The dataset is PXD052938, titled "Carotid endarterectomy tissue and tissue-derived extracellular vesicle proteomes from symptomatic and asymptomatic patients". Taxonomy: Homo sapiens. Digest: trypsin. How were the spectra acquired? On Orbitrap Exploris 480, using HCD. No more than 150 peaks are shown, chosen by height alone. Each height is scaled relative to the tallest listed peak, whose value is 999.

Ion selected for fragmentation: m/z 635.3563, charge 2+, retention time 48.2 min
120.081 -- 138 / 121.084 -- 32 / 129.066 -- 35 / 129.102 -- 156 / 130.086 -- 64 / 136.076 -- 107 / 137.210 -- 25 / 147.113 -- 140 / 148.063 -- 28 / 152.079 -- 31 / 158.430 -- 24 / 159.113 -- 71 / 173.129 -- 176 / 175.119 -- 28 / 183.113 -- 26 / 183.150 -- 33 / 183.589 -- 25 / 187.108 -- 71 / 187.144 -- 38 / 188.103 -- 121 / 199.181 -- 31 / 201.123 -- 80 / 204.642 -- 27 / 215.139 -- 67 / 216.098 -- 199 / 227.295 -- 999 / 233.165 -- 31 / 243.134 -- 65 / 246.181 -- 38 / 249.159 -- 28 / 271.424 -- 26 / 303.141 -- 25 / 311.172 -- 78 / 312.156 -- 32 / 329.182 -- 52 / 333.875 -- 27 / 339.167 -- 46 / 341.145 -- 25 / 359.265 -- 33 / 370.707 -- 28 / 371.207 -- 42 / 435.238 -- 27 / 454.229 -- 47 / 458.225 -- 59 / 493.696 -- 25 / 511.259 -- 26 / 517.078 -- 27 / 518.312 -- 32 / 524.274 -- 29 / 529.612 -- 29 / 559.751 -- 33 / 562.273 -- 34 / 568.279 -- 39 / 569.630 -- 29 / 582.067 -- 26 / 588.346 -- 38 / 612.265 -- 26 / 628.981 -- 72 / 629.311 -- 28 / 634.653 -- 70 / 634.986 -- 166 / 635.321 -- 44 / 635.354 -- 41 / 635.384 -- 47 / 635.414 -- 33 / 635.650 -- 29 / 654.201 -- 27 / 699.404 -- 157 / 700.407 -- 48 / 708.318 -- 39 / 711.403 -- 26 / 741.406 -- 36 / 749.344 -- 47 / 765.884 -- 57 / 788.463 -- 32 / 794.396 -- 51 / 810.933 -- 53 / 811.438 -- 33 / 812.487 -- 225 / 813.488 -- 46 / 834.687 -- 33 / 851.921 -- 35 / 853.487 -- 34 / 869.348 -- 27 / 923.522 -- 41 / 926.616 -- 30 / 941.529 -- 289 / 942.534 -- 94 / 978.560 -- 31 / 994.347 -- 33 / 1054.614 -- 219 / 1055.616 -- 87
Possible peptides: {"NTLELSN(-nh3)GVIVK": "more likely than not"}
Fragment matches:
129.102: y1-H2O
130.086: y1-NH3
147.113: y1
188.103: a2
216.098: b2
246.181: y2
311.172: b3-H2O
312.156: b3-NH3
329.182: b3
341.145: int. SN(-nh3)GV
359.265: y3
458.225: b4
635.354: precursor^2
699.404: y7
700.407: y7 M+1
812.487: y8
813.488: y8 M+1
923.522: y9-H2O
941.529: y9
942.534: y9 M+1
1054.614: y10
1055.616: y10 M+1